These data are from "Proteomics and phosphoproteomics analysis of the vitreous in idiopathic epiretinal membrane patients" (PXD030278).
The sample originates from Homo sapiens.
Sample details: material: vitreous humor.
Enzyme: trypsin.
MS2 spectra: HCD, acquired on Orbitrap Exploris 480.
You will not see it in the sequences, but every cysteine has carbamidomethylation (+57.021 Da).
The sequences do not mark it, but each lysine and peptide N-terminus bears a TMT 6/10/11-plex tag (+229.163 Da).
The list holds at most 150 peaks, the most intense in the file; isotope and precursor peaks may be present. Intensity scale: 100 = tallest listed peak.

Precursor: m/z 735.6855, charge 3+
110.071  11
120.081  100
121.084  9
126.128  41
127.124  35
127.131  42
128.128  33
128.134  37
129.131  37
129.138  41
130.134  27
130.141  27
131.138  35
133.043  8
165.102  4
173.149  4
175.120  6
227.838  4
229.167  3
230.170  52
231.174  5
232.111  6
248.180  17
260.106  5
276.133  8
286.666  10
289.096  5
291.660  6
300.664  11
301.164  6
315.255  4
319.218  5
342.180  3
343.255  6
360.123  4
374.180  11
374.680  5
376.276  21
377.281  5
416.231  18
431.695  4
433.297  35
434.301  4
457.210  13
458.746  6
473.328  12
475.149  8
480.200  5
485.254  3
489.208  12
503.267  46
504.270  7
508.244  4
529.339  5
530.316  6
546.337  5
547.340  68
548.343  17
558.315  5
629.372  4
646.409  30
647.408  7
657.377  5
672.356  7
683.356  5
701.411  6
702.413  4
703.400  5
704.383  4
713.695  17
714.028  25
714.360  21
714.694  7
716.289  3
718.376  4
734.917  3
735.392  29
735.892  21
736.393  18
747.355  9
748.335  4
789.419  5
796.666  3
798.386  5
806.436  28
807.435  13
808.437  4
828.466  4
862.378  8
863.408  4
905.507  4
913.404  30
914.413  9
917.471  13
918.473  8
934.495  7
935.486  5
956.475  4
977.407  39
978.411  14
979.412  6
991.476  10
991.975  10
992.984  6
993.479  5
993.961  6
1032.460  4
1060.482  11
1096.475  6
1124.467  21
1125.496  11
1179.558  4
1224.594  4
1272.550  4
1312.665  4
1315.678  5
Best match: ADSPM[+15.9949]DDFFQCVNGK
How sure: near certain, 99%
Mods: oxidation on M5
Formula: C89[13C]8H147N21[15N]2O31S2
Monoisotopic mass: 2204.0284 Da
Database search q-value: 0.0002
Protein's organism: Homo sapiens
Measured neutral mass: 2204.035 Da
Residues whose order the peaks leave open: A1-D2, P4-M5
Matched peaks:
| m/z | ion |
|---|---|
| 376.276 | y1+ +K |
| 433.297 | y2+ +G |
| 547.340 | y3+ +N |
| 646.409 | y4+ +V |
| 806.436 | y5+ +C |
| 934.495 | y6+ +Q |
| 416.231 | b2+ +AD |
| 503.267 | b3+ +S |
| 747.355 | b5+ +PM[+15.9949] |
| 862.378 | b6+ +D |
| 977.407 | b7+ +D |
| 1124.467 | b8+ +F |
| 530.316 | y3-NH3+ |
| 789.419 | y5-NH3+ |
| 917.471 | y6-NH3+ |
| 485.254 | b3-H2O+ |
| 683.356 | b5-CH4SO+ |
| 798.386 | b6-CH4SO+ |
| 913.404 | b7-CH4SO+ |
| 1060.482 | b8-CH4SO+ |
| 1096.475 | a8+ |
| 232.111 | CV-CO internal |
| 260.106 | CV internal |
| 276.133 | FQ internal |
| 289.096 | QC internal |
| 360.123 | PM[+15.9949]D internal |
| 475.149 | PM[+15.9949]DD internal |
| 120.081 | F immonium |
| 133.043 | C(cam) immonium |
| 230.170 | cleaved tag |
| 126.128 | tag reporter |
| 127.124 | tag reporter |
| 127.131 | tag reporter |
| 128.128 | tag reporter |
| 128.134 | tag reporter |
| 129.131 | tag reporter |
| 129.138 | tag reporter |
| 130.134 | tag reporter |
| 130.141 | tag reporter |
| 131.138 | tag reporter |
| 121.084 | F immonium 13C |
| 231.174 | cleaved tag 13C |
| 377.281 | y1+ 13C |
| 434.301 | y2+ 13C |
| 504.270 | b3+ 13C |
| 548.343 | y3+ 13C |
| 647.408 | y4+ 13C |
| 807.435 | y5+ 13C |
| 808.437 | y5+ 13C2 |
| 914.413 | b7-CH4SO+ 13C |
| 918.473 | y6-NH3+ 13C |
| 978.411 | b7+ 13C |
| 979.412 | b7+ 13C2 |